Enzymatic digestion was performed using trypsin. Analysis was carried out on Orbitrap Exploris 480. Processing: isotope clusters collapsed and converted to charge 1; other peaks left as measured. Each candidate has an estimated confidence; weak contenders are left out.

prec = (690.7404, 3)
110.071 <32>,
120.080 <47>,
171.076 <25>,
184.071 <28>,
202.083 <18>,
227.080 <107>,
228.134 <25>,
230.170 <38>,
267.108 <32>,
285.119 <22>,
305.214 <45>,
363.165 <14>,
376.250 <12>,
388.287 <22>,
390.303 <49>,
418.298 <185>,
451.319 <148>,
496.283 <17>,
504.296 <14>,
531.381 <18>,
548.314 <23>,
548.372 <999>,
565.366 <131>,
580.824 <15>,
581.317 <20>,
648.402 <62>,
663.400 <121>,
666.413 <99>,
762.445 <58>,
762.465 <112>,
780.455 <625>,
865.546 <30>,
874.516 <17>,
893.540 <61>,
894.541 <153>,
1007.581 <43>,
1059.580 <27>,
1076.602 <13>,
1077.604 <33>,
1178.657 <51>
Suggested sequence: (tmtpro)-IFTNINSTIVDPK(tmtpro)
Estimated confidence: 99%
Modifications: a TMTpro tag on the N-terminus and a TMTpro tag on K13
Elemental formula: C82[13C]14H158N18[15N]4O27
Mass error: -1.2 ppm
Intensity explained: 82%
Identified fragments:
m/z 120.080: imm(F)
m/z 184.071: NS-H2O internal
m/z 202.083: NS internal
m/z 228.134: NI internal
m/z 305.214: intact tag
m/z 363.165: FTN internal
m/z 390.303: a(1)+
m/z 418.298: b(1)+
m/z 451.319: y(1)+
m/z 548.372: y(2)+
m/z 565.366: b(2)+
m/z 580.824: y(8)-NH3++
m/z 648.402: b(3)-H2O+
m/z 663.400: y(3)+
m/z 666.413: b(3)+
m/z 762.445: b(4)-H2O+
m/z 762.465: y(4)+
m/z 780.455: b(4)+
m/z 865.546: a(5)+
m/z 893.540: b(5)+
m/z 1007.581: b(6)+
m/z 1076.602: b(7)-H2O+